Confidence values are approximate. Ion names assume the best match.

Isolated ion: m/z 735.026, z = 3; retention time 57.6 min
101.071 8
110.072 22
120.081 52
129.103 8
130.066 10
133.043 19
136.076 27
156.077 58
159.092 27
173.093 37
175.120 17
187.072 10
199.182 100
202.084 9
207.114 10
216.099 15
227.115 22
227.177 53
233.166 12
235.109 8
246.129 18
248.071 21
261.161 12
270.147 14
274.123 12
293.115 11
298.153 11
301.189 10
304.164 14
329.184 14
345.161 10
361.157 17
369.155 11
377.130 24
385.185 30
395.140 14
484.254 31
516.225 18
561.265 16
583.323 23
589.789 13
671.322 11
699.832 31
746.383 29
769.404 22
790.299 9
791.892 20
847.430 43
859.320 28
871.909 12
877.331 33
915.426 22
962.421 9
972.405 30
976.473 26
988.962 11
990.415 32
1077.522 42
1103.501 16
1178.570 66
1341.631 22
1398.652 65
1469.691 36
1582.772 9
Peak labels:
- y1 +R, 175.120
- y2 +E, 304.164
- y4 +QE, 561.265
- y6 +GK, 746.383
- y7 +T, 847.430
- y8 +E, 976.473
- y9 +T, 1077.522
- y10 +T, 1178.570
- y10++, 589.789
- y11 +Y, 1341.631
- y11++, 671.322
- y12 +G, 1398.652
- y12++, 699.832
- y13 +A, 1469.691
- y14 +L, 1582.772
- y14++, 791.892
- y15++ +C[Carbamidomethyl], 871.909
- y16++ +S, 915.426
- y17++ +F, 988.962
- b2 +LL, 227.177
- a2, 199.182
- int. FS-CO, 207.114
- int. LF-CO, 233.166
- int. FS, 235.109
- int. C[Carbamidomethyl]L-CO, 246.129
- int. SC[Carbamidomethyl], 248.071
- int. LF, 261.161
- int. C[Carbamidomethyl]L, 274.123
- int. C[Carbamidomethyl]LA, 345.161
- int. SC[Carbamidomethyl]L, 361.157
- int. FSC[Carbamidomethyl]-H2O, 377.130
- int. FSC[Carbamidomethyl], 395.140
- immonium Q, 101.071
- immonium F, 120.081
- immonium C(cam), 133.043
- immonium Y, 136.076
Peptide matches:
- LLFSC[Carbamidomethyl]LAGYTTETGKQEER | secure, 99%
Modified residues: carbamidomethylation on C5; Molecular formula: C95H151N25O33S; Calculated monoisotopic mass: 2202.0627 Da; Matched intensity: 62%; Bond coverage: 15 of 18; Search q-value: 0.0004; Species: Zalophus californianus; Measured neutral mass: 2202.056 Da

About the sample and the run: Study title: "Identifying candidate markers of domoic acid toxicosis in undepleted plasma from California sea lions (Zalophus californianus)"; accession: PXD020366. The origin of the sample is Zalophus californianus. Experimental condition: material: plasma, undepleted. Proteins were digested with trypsin. Run on Orbitrap Fusion Lumos.